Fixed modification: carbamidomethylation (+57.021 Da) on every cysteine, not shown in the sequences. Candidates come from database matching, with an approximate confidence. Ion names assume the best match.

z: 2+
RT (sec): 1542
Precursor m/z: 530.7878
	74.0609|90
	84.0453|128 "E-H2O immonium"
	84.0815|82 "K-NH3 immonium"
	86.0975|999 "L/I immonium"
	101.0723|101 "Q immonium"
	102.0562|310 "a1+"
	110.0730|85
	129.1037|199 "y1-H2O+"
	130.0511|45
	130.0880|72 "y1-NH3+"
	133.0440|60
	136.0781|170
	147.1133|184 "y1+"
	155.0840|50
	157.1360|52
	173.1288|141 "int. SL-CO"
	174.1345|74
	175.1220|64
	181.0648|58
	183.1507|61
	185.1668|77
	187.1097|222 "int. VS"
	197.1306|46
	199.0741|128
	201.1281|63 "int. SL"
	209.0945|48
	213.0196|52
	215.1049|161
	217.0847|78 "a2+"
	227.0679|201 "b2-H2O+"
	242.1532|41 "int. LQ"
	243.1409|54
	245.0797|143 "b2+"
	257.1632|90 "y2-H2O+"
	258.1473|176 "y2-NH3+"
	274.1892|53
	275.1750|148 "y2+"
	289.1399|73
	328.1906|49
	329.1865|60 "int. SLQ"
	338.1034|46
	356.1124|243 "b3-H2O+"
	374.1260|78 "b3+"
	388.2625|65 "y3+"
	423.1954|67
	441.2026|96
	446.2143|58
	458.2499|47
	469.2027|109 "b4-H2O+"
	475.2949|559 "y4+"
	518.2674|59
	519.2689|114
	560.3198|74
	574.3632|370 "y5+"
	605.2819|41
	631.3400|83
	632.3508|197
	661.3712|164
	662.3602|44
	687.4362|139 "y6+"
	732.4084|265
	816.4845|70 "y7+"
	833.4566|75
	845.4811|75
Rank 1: EDELVSLQK [99%]
Mass error: +15.3 ppm
Backbone bonds with an ion: 7 of 8
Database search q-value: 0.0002
Protein match: Tropomyosin alpha-1 chain (TPM1, P09493)
Neutral mass: 1059.561 Da
Specificity: one end was not made by the enzyme
Residues the ladder does not order: E1-D2

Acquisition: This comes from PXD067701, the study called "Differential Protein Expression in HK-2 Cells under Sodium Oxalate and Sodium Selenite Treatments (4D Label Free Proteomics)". Species: Homo sapiens. The sample: strain: HK-2; material: cells; treatment: sodium oxalate. The protein sample was treated with trypsin for digestion. These are HCD spectra acquired on Q Exactive.